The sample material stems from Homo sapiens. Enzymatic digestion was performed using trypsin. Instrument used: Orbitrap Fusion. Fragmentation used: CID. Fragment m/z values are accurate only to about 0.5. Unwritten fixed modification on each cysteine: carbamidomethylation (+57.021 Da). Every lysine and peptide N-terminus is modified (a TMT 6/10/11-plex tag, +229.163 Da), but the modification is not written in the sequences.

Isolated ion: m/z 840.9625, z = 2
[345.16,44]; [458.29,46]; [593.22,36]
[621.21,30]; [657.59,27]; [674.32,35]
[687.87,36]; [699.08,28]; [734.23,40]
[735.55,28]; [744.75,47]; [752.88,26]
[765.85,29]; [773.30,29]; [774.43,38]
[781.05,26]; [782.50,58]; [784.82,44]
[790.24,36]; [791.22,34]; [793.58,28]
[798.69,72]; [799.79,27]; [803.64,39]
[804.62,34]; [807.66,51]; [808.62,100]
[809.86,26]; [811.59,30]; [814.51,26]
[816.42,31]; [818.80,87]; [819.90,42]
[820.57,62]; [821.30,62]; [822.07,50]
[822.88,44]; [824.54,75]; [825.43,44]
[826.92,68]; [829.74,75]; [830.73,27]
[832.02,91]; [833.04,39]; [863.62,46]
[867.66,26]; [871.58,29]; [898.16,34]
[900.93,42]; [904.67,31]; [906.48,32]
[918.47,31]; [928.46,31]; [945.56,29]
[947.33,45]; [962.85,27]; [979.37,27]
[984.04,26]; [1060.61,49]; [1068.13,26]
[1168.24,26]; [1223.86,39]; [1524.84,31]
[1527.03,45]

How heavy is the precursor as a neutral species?
With 1.00728 as the proton mass, (m/z − 1.00728) × 2 = 1679.910 Da.

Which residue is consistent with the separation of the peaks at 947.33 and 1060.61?
The gap comes to 113.28. The residue that fits is leucine or isoleucine (L/I), residue mass 113.08.

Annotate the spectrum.
674.32 = y6, 947.33 = y8 +SW, 1060.61 = y9 +L, 345.16 = b1 +D, 458.29 = b2 +L, 621.21 = b3 +Y, 734.23 = b4 +L, 821.30 = b5 +S, 593.22 = a3, 793.58 = a5, 979.37 = a6, 832.02 = precursor-18^2+

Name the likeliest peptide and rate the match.
DLYLSWGTVLER
Assignment confidence: confident, 99%

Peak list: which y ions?
y6, y8 and y9.

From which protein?
Gem-associated protein 5 (GEMIN5, Q8TEQ6), residues 1024 to 1035.

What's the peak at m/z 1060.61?
m/z 1060.61 = y9; the last 9 residues (LSWGTVLER), charge 1+.